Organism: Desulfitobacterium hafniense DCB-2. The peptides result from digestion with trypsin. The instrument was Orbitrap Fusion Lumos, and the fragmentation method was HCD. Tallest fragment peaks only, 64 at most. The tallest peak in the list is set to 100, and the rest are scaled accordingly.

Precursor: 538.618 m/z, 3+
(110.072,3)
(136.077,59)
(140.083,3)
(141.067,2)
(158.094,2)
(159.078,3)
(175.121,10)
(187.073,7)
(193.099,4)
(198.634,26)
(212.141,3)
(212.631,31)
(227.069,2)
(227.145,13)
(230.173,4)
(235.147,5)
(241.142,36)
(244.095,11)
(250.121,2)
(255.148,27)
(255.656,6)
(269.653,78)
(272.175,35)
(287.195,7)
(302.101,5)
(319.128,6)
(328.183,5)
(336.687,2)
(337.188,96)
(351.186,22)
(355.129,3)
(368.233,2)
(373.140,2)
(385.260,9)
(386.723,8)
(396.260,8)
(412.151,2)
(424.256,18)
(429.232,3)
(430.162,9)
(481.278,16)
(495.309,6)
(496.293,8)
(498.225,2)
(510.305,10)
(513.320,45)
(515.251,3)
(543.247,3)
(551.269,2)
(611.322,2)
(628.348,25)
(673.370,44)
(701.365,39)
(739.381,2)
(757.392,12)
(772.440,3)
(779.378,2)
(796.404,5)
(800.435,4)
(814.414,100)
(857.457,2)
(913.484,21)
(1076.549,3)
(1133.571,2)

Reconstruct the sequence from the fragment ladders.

For the precursor at m/z 538.618 in charge state 3+, the neutral mass is 1612.832 Da.

y ions: C-terminus first, starting mass water plus a proton (19.018):
y1 175.121: +156.103 = R
y2 272.175: +97.054 = P
y3 385.260: +113.085 = L/I
y4 513.320: +128.060 = Q
y5 628.348: +115.028 = D
y6 757.392: +129.044 = E
y7 814.414: +57.022 = G
y8 913.484: +99.070 = V
y9 1076.549: +163.065 = Y
y10 1133.571: +57.022 = G
Step from the last y ion to MH+: 480.27 = tentatively H + N, after taking off the terminal +229.16, order unknown

b ladder (N-terminus first), start = proton (1.007):
b1 287.195: +286.188 = G with the terminal +229.16
b2 424.256: +137.061 = H
b3 481.278: +57.022 = G
b5 701.365: +220.087 = tentatively G + Y, order unknown
b6 800.435: +99.070 = V
b7 857.457: +57.022 = G

The peptide assignment is [TMT6plex]-GHGGYVGEDQIPR, for which the calculated mass is 1612.816 Da. Caveat: nothing in these steps tells L from I.

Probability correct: 0.99
Explained peaks:
m/z 175.12: y1
m/z 272.18: y2
m/z 385.26: y3
m/z 513.32: y4
m/z 628.35: y5
m/z 757.39: y6
m/z 814.41: y7
m/z 913.48: y8
m/z 1076.55: y9
m/z 1133.57: y10
m/z 287.20: b1
m/z 424.26: b2
m/z 212.63: b2++
m/z 481.28: b3
m/z 241.14: b3++
m/z 269.65: b4++
m/z 701.37: b5
m/z 351.19: b5++
m/z 800.44: b6
m/z 857.46: b7
m/z 429.23: b7++
m/z 551.27: b9++
m/z 158.09: y1-NH3
m/z 255.15: y2-NH3
m/z 368.23: y3-NH3
m/z 495.31: y4-H2O
m/z 496.29: y4-NH3
m/z 611.32: y5-NH3
m/z 739.38: y6-H2O
m/z 796.40: y7-H2O
m/z 396.26: a2
m/z 673.37: a5
m/z 772.44: a6
m/z 159.08: internal-GE-CO
m/z 187.07: internal-GE
m/z 244.10: internal-DQ
m/z 302.10: internal-GED
m/z 355.13: internal-EDQ-H2O
m/z 373.14: internal-EDQ
m/z 430.16: internal-GEDQ
m/z 110.07: imm H
m/z 136.08: imm Y
m/z 230.17: cleaved tag